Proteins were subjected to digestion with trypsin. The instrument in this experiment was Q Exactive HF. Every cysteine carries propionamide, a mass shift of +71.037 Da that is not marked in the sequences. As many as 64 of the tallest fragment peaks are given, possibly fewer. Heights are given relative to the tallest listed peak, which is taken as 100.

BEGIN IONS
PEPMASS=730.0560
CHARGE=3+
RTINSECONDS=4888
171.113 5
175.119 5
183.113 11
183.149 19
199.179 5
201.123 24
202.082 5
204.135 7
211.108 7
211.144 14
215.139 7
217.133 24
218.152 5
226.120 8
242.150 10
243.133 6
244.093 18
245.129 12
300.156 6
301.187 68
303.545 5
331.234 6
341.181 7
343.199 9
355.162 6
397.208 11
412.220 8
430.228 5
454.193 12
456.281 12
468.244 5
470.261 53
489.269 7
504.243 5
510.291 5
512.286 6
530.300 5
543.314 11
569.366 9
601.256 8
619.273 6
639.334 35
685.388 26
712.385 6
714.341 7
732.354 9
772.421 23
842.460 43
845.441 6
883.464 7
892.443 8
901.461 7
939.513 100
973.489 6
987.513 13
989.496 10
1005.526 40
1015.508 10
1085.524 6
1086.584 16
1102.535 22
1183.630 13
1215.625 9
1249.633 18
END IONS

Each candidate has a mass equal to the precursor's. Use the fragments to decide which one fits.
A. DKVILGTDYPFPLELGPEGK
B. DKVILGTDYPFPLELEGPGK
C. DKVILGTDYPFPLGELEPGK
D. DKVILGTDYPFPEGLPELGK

It is C, DKVILGTDYPFPLGELEPGK.

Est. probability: 99%
Labelled peaks: 171.113 = internal LG | 183.149 = internal PL-28 | 204.135 = y2 | 211.144 = internal PL | 215.139 = internal EL-28 | 217.133 = internal PF-28 | 226.120 = b2-18 | 243.133 = internal EL | 245.129 = internal PF | 300.156 = internal LGE | 301.187 = y3 | 343.199 = b3 | 397.208 = internal PLGE | 412.220 = y4-18 | 430.228 = y4 | 456.281 = b4 | 470.261 = y9^2 | 510.291 = internal PLGEL | 512.286 = internal PFPLG | 543.314 = y5 | 569.366 = b5 | 639.334 = internal PLGELE | 842.460 = b8 | 939.513 = y9 | 987.513 = b9-18 | 1005.526 = b9 | 1086.584 = y10 | 1183.630 = y11 | 1249.633 = b11